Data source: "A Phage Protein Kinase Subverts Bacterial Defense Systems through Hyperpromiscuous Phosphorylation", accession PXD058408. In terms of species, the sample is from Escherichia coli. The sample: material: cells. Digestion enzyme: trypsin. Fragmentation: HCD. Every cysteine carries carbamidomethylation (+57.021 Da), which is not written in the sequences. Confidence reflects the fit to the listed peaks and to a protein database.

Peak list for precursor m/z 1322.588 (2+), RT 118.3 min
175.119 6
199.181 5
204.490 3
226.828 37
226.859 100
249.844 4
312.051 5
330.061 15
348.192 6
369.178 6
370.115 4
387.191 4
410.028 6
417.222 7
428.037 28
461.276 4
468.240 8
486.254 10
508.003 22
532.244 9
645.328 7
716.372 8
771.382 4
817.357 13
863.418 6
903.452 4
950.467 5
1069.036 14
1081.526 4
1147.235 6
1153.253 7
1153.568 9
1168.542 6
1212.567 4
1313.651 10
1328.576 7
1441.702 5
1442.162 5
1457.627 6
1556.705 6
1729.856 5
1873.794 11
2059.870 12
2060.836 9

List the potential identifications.
VAESVVSVDSDVECSMSFAIDNQR (confidence 90%)

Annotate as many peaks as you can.
175.119 y1, 417.222 y3, 532.244 y4, 645.328 y5, 716.372 y6, 950.467 y8, 1081.526 y9, 1168.542 y10, 1328.576 y11, 1457.627 y12, 1556.705 y13, 1873.794 y16, 2059.870 y18, 387.191 b4, 486.254 b5, 369.178 b4-H2O, 468.240 b5-H2O

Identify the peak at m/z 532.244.
m/z 532.244: y4, the last 4 residues (DNQR), charge 1+.

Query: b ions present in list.
b4 and b5.